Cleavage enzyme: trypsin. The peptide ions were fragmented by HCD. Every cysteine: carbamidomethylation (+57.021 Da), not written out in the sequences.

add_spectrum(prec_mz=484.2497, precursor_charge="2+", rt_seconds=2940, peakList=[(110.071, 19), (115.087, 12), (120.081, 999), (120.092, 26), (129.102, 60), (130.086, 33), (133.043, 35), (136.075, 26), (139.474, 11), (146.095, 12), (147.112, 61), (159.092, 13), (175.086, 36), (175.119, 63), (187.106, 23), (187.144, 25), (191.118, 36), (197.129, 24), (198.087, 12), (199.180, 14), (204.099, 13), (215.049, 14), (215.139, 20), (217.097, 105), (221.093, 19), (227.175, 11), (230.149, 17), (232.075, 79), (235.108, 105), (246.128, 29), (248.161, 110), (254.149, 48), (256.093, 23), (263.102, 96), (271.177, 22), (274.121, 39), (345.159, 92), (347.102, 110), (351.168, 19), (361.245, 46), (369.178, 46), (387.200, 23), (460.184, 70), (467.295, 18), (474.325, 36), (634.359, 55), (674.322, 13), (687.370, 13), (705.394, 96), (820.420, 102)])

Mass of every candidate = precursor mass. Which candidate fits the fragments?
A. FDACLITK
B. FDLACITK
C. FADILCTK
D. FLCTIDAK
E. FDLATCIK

Final answer: A, FDACLITK. b and y ion matches: 8 for A, 6 for B, 4 for C, 2 for D and 4 for E.

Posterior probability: 0.99
Peaks accounted for:
120.081  F immonium
347.102  DAC internal
248.161  y2
235.108  a2
820.420  y7
705.394  y6
263.102  b2
345.159  ACL internal
232.075  AC internal
460.184  DACL internal
147.112  y1
129.102  y1-H2O
634.359  y5
361.245  y3
274.121  CL internal
474.325  y4
133.043  C(cam) immonium
130.086  y1-NH3
246.128  CL-CO internal
187.144  IT-CO internal
197.129  IT-H2O internal
215.139  IT internal
230.149  y2-H2O
199.180  LI-CO internal
227.175  LI internal